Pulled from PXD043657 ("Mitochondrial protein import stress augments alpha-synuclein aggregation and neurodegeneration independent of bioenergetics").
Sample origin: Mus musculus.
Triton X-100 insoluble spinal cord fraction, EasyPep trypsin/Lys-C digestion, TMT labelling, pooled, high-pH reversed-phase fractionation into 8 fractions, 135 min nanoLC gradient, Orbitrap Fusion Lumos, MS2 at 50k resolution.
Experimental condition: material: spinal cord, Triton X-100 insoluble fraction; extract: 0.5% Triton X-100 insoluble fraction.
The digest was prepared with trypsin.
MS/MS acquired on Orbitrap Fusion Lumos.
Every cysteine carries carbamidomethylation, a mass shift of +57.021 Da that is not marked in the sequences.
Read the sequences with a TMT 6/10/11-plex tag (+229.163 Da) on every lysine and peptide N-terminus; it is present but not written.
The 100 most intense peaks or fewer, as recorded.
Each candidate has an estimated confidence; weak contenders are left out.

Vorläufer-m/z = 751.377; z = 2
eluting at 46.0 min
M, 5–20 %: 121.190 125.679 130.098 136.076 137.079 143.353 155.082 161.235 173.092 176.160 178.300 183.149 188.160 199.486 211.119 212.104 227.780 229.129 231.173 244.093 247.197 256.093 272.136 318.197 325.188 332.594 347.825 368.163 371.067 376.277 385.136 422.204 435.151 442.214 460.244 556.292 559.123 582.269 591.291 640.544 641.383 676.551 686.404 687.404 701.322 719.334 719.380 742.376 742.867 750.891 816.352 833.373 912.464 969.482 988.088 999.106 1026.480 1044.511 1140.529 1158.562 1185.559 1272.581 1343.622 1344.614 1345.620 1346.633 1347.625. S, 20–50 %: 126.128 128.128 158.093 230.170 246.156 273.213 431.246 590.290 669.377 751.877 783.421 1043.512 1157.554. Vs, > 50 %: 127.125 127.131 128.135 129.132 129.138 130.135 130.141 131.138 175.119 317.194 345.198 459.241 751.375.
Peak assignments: 175.119 (y1) | 246.156 (y2) | 317.194 (y3) | 590.290 (y6) | 719.334 (y7) | 833.373 (y8) | 1043.512 (y10) | 1157.554 (y11) | 345.198 (b1) | 459.241 (b2) | 556.292 (b3) | 669.377 (b4) | 783.421 (b5) | 912.464 (b6) | 969.482 (b7) | 1185.559 (b9) | 158.093 (y1-NH3) | 229.129 (y2-NH3) | 701.322 (y7-H2O) | 816.352 (y8-NH3) | 1026.480 (y10-NH3) | 1140.529 (y11-NH3) | 442.214 (b2-NH3) | 431.246 (a2) | 641.383 (a4) | 742.376 (precursor-H2O++) | 742.867 (precursor-NH3++) | 751.375 (precursor++) | 212.104 (int. NP) | 244.093 (int. NE) | 325.188 (int. NPL) | 230.170 (intact tag) | 126.128 (tag reporter) | 127.125 (tag reporter) | 127.131 (tag reporter) | 128.128 (tag reporter) | 128.135 (tag reporter) | 129.132 (tag reporter) | 129.138 (tag reporter) | 130.135 (tag reporter) | 130.141 (tag reporter) | 131.138 (tag reporter) | 231.173 (intact tag 13C) | 318.197 (y3 13C) | 460.244 (b2 13C) | 591.291 (y6 13C) | 751.877 (precursor++ 13C) | 1044.511 (y10 13C) | 1158.562 (y11 13C)
Sequences that fit:
* DNPLNEGTDAAR (confidence 0.99)
Formula: C58[13C]4H101N18[15N]O24 | Protein: Synaptogyrin-1 (Syngr1, O55100) | Residues: 137-148 | Protein's organism: Mus musculus | Observed mass: 1500.739 Da | Residues the ladder does not order: T8-D9